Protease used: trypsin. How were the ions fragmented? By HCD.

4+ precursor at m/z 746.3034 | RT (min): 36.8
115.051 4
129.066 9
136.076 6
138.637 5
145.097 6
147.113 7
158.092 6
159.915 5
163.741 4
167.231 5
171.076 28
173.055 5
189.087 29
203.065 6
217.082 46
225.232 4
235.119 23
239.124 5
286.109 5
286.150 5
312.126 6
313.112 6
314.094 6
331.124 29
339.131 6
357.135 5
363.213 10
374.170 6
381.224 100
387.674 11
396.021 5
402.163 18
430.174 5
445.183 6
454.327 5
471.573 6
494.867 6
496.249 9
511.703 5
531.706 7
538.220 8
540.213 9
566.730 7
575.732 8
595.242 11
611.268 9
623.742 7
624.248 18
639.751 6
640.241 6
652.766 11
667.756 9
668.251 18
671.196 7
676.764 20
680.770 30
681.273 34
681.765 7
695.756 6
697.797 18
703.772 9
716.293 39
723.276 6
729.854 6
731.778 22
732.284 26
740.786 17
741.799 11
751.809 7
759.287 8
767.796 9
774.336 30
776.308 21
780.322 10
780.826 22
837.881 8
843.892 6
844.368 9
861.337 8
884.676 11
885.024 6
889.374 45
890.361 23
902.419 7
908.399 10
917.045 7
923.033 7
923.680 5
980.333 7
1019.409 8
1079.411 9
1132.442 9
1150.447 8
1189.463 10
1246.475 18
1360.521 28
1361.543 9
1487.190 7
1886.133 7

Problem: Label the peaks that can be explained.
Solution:
147.113,y1
381.224,y3
496.249,y4
611.268,y5
774.336,y6
387.674,y6^2+
889.374,y7
445.183,y7^2+
538.220,y9^2+
1132.442,y10
566.730,y10^2+
1189.463,y11
595.242,y11^2+
1246.475,y12
623.742,y12^2+
1360.521,y14
680.770,y14^2+
716.293,y15^2+
751.809,y16^2+
780.322,y17^2+
217.082,b2
331.124,b3
402.163,b4
676.764,b17^2+
740.786,b19^2+
776.308,b20^2+
363.213,y3-18
313.112,b3-18
314.094,b3-17
639.751,b16-17^2+
667.756,b17-18^2+
668.251,b17-17^2+
703.772,b18-17^2+
731.778,b19-18^2+
732.284,b19-17^2+
767.796,b20-17^2+
189.087,a2
741.799,parent-18^4+
115.051,int. GG
129.066,int. AG
173.055,int. GD
235.119,int. PH
136.076,imm Y
681.273,y14^2+ iso1

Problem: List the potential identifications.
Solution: {"TDNAGDQHGGGGGGGGGAGAAGGGGGGEN(+0.98)YDDPHK": "99%"}

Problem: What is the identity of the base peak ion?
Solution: The identity of the m/z 381.224 peak is y3: the last 3 residues (PHK), charge 1+.

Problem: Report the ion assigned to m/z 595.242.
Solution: m/z 595.242 is labelled y11^2+, which refers to the last 11 residues (GGGENYDDPHK), charge 2+.

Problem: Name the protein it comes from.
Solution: Heterogeneous nuclear ribonucleoprotein L (HNRNPL, P14866), residues 63 to 97.